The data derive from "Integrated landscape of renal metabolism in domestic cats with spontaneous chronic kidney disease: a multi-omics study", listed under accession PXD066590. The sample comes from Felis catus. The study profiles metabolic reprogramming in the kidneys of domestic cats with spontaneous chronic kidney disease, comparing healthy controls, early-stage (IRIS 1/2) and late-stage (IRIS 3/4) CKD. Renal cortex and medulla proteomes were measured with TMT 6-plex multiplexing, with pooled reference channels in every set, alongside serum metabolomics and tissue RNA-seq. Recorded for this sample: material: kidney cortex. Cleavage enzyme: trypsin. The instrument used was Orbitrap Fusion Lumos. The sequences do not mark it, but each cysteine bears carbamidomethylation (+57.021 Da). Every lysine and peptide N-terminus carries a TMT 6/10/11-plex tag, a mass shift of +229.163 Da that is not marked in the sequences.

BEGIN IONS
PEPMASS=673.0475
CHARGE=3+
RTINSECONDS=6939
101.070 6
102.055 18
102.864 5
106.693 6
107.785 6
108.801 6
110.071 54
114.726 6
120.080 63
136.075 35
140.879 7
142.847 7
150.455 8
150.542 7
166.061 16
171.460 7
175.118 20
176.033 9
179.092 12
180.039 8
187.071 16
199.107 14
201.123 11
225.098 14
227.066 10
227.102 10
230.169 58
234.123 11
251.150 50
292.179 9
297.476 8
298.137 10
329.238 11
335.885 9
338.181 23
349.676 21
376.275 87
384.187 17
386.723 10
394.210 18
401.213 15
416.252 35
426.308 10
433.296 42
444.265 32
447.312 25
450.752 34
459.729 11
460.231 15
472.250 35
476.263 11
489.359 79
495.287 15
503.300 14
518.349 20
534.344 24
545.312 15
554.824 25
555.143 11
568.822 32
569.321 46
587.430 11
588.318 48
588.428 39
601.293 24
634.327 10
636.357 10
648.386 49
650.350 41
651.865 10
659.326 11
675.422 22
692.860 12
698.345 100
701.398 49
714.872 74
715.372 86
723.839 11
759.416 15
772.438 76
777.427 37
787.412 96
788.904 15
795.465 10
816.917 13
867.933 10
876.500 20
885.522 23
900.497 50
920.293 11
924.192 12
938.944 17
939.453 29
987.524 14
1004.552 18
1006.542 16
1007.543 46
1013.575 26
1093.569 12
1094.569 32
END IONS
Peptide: VN[+0.9840]TQNLLQVENTGK
P(correct): 99%
Formula: C81[13C]8H151N21[15N]2O29 | Calculated monoisotopic mass: 2016.1257 Da | Precursor mass error: -2.5 ppm | Cleavages seen: 12 of 13 | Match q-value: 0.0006 | Protein: Phenazine biosynthesis like protein domain containing (PBLD, A0ABI7ZBV2) | Taxon: Felis catus | Measured neutral mass: 2016.121 Da
Ion assignments: 101.070 imm Q; 102.055 imm E; 230.169 tag ion; 329.238 b1; 376.275 y1; 433.296 y2; 444.265 b2; 534.344 y3; 545.312 b3; 648.386 y4; 759.416 y5-H2O; 777.427 y5; 787.412 b5; 876.500 y6; 900.497 b6; 987.524 y7-NH3; 1004.552 y7; 1013.575 b7